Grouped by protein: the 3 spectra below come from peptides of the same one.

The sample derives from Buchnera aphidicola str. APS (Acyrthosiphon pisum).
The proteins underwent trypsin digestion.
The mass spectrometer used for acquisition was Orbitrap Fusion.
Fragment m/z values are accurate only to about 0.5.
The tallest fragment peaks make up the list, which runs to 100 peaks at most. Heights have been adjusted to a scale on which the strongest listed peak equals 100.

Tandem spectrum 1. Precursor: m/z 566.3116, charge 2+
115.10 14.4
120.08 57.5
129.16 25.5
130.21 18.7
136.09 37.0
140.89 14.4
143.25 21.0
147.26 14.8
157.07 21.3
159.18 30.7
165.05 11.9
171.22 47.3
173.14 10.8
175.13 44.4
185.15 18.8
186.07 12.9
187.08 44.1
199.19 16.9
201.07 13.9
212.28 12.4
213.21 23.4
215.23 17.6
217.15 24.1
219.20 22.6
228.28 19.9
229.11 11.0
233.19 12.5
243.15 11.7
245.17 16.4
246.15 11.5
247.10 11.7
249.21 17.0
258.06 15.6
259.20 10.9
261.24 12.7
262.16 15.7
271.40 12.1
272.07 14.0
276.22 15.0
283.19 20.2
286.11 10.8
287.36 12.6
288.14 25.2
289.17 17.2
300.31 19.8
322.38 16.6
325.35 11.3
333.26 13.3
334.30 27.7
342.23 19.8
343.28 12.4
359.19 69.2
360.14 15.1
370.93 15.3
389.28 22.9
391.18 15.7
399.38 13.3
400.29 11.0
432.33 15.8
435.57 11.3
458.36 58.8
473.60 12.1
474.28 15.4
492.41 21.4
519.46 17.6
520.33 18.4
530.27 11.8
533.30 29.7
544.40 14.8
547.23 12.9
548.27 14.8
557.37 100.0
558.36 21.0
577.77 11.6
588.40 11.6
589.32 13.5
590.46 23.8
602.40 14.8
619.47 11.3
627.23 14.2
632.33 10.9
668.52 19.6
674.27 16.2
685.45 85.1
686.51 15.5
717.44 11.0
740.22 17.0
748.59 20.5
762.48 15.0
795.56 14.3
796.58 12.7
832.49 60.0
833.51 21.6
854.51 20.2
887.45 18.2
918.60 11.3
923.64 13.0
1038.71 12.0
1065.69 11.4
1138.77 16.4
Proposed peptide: GEIFQVVPSR - confident
Fragment matches:
175.13  y1
262.16  y2
359.19  y3
458.36  y4
685.45  y6
832.49  y7
187.08  b2
300.31  b3
674.27  b6
245.17  y2-NH3
342.23  y3-NH3
159.18  a2
120.08  imm. F
360.14  y3 13C
686.51  y6 13C
833.51  y7 13C

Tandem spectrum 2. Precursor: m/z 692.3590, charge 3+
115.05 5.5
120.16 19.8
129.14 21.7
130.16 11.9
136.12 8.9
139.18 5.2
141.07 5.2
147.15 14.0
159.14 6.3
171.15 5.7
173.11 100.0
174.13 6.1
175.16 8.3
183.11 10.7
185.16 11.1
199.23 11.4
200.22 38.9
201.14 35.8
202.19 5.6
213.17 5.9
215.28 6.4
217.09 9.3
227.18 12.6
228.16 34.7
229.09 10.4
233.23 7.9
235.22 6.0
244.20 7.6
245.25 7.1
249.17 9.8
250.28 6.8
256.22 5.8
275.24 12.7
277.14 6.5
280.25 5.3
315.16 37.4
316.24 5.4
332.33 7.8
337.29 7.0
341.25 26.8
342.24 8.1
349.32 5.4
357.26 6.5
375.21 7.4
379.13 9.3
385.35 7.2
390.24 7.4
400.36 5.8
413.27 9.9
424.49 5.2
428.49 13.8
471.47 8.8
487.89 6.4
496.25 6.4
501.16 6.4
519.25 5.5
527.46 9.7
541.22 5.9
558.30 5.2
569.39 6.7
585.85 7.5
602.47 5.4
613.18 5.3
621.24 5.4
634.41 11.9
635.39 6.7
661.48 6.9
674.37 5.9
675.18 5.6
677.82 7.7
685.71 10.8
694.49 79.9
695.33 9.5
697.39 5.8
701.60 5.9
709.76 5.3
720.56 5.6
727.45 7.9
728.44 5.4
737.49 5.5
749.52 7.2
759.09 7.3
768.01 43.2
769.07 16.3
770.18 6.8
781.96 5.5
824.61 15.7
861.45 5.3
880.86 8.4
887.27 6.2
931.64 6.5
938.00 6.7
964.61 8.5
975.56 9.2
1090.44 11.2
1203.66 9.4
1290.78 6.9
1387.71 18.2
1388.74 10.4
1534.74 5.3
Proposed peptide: SINLIFPSLDNNLDEDKK - confident
Fragment matches:
147.15  y1
275.24  y2
390.24  y3
519.25  y4
634.41  y5
861.45  y7
975.56  y8
1090.44  y9
1203.66  y10
602.47  y10++
1290.78  y11
1387.71  y12
694.49  y12++
1534.74  y13
768.01  y13++
824.61  y14++
880.86  y15++
938.00  y16++
315.16  b3
129.14  y1-H2O
183.11  b2-H2O
173.11  a2
120.16  imm. F
1388.74  y12 13C

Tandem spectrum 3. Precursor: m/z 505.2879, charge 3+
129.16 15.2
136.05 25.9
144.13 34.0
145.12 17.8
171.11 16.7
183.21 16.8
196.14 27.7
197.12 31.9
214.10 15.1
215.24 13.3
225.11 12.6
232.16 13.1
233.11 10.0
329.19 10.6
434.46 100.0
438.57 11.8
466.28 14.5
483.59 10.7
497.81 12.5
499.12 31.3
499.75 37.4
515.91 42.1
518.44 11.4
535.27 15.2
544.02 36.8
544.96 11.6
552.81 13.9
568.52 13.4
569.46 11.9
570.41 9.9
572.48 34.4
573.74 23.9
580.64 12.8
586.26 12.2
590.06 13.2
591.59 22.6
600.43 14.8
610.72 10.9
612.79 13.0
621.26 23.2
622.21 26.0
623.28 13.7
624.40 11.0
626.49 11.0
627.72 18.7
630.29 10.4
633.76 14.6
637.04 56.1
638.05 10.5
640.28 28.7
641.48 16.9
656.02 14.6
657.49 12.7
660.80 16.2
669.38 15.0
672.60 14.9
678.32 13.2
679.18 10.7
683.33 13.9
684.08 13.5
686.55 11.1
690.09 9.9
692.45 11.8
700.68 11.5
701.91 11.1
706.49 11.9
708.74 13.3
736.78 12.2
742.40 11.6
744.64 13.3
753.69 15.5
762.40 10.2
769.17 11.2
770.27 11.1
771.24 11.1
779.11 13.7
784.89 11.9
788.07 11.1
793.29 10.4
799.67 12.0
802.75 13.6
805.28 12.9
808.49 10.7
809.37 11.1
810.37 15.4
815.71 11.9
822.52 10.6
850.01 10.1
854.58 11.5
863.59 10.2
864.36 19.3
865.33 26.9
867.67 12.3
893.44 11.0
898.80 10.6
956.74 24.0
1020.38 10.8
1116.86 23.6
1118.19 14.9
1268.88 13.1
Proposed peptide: QIELYPIAGTRPR - confident
Fragment matches:
586.26  y5
657.49  y6
329.19  y6++
434.46  y8++
515.91  y9++
572.48  y10++
637.04  y11++
544.02  b10++
225.11  b2-NH3
466.28  b4-H2O
630.29  b5-NH3
499.12  precursor-H2O+++
136.05  imm. Y

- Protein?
  Anthranilate synthase component 1 (trpE, Q44695).

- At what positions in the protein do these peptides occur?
  SINLIFPSLDNNLDEDKK (100-117), GEIFQVVPSR (260-269), QIELYPIAGTRPR (321-333).

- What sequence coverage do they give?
  The covered part amounts to 41 of 521 residues (8%).